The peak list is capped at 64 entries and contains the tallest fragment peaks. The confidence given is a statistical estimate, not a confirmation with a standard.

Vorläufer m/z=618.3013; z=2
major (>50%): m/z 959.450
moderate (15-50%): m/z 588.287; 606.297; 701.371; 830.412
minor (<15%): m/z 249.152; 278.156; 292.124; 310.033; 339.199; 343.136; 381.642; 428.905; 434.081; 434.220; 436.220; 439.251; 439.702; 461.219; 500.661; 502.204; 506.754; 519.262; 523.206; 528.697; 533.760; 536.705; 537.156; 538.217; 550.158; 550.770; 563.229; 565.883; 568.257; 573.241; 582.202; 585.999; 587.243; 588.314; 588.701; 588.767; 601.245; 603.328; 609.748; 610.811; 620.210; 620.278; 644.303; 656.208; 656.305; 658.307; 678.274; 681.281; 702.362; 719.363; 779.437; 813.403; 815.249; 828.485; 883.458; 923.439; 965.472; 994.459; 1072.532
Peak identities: 434.22 is y3 | 588.29 is y5 | 701.37 is y6 | 719.36 is b6 | 813.40 is y7-NH3 | 830.41 is y7 | 959.45 is y8 | 1072.53 is y9
Assignment: YLEEIAT(-h2o)QMR [medium]

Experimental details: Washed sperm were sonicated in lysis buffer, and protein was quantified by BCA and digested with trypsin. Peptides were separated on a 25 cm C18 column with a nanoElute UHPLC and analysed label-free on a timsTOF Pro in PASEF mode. Experimental condition: organism: Macaca fascicularis; material: sperm. Protein digestion was performed with trypsin. Recorded on timsTOF Pro.